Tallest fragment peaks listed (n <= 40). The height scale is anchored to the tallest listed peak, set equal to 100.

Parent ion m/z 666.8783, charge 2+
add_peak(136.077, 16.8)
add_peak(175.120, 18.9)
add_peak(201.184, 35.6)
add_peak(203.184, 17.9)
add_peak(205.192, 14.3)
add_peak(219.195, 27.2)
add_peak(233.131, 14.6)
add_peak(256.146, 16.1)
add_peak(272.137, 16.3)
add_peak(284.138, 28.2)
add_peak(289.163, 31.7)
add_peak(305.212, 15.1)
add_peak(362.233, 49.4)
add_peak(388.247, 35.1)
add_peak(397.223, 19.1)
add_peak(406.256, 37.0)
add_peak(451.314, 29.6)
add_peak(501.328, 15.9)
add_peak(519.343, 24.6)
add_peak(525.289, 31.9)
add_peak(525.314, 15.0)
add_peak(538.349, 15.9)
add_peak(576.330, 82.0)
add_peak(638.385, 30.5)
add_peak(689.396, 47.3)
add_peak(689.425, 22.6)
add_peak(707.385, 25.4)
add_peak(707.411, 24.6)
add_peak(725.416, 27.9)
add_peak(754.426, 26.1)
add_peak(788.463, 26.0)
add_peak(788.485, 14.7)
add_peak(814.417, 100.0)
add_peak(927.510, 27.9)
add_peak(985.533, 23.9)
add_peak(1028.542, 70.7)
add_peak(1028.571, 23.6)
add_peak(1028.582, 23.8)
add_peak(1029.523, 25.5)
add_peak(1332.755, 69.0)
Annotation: y1 = 175.120, y2 = 289.163, y6 = 814.417, y7 = 927.510, b1 = 406.256, b2 = 519.343, y2-NH3 = 272.137, b2-H2O = 501.328, precursor = 1332.755, int(IPW) = 397.223, intact tag = 305.212
Candidate peptides: {"[iTRAQ8plex]-TIPWLENR": "very high"}
Molecular formula: C54[13C]7H97N16[15N]O16; Matched intensity: 31%

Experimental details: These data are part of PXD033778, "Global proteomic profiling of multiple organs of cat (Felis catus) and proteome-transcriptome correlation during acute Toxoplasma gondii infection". This sample is of Felis catus origin. Sample details: time: 7 days post-infection. The peptides result from digestion with trypsin. The spectra were recorded on TripleTOF 5600.